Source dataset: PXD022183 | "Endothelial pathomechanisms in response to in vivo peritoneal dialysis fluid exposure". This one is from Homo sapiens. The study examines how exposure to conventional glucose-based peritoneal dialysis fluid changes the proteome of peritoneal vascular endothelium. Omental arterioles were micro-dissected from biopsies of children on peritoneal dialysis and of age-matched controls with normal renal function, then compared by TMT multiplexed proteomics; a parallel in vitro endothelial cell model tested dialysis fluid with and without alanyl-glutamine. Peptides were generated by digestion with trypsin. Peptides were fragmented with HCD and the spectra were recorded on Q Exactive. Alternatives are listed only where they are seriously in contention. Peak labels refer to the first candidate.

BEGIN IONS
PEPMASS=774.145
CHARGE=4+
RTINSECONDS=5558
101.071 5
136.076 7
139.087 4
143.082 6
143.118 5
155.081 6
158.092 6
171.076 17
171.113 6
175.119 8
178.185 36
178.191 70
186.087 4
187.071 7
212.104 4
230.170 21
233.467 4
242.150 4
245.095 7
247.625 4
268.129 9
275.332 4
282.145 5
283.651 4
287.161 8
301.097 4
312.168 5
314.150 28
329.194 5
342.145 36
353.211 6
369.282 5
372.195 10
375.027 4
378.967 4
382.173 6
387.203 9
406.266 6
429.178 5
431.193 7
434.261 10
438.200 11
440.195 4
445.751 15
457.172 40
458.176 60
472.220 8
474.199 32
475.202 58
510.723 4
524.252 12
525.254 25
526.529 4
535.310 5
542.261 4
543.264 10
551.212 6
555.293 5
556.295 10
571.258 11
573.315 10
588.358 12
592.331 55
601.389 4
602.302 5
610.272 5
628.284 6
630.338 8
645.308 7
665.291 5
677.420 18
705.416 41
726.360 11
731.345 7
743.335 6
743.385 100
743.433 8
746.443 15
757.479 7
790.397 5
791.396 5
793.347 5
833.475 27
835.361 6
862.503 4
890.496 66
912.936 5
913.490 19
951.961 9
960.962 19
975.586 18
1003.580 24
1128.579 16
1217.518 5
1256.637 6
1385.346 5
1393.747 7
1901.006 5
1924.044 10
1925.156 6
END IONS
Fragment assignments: 101.071 = immonium Q, 158.092 = y1-NH3, 175.119 = y1, 230.170 = intact tag, 242.150 = int. AGI, 268.129 = int. P[Oxidation]GP, 287.161 = y5++, 312.168 = y3-NH3, 329.194 = y3, 372.195 = y7++, 382.173 = int. P[Oxidation]GPN, 406.266 = a2, 434.261 = b2, 438.200 = int. P[Oxidation]GPP[Oxidation]G, 472.220 = int. P[Oxidation]GPFG, 535.310 = b3, 573.315 = y5, 592.331 = b4, 630.338 = y6, 677.420 = a5, 705.416 = b5, 726.360 = y7-NH3, 743.385 = y7, 833.475 = b6, 862.503 = a7, 890.496 = b7, 913.490 = y9, 951.961 = y20-H2O++, 960.962 = y20++, 975.586 = a8, 1003.580 = b8, 1128.579 = y12, 1256.637 = y13
Plausible peptides:
1. [TMT6plex]-GFTGLQGLP[Oxidation]GPP[Oxidation]GPNGEQGSAGIP[Oxidation]GPFGPR, likely, 65%
Measured neutral mass: 3092.551 Da